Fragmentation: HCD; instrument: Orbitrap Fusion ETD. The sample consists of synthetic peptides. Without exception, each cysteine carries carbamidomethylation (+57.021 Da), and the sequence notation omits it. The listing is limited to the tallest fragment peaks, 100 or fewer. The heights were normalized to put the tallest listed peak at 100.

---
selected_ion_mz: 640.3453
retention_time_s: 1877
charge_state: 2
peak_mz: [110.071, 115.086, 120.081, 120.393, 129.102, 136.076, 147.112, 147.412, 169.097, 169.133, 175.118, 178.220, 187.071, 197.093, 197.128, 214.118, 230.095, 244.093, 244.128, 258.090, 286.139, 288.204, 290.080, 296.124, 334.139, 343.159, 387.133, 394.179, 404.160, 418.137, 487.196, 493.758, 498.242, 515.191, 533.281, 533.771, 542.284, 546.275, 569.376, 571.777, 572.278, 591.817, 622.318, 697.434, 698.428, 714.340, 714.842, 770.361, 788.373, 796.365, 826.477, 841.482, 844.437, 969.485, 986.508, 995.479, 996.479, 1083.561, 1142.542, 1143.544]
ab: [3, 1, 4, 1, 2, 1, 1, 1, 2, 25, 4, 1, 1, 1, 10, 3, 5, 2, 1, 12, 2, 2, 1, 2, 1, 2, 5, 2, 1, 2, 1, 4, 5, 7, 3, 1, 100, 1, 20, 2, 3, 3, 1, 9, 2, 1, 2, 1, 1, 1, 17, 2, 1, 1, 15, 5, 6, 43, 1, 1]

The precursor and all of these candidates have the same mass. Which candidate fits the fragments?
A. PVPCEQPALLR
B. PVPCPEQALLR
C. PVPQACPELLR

A fits best. Matched b and y ions stand at 11 for A, 9 for B and 8 for C.

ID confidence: firm
Labelled peaks: 169.10 int(PA), 169.13 a2, 175.12 y1, 197.13 b2, 230.10 int(PC-CO), 258.09 int(PC), 288.20 y2, 290.08 int(CE), 387.13 int(PCE), 418.14 int(CEQ), 493.76 y8²⁺, 515.19 int(PCEQ), 533.28 y9-H2O²⁺, 533.77 y9-NH3²⁺, 542.28 y9²⁺, 569.38 y5, 591.82 y10²⁺, 697.43 y6, 698.43 y6 iso1, 826.48 y7, 969.49 y8-NH3, 986.51 y8, 1083.56 y9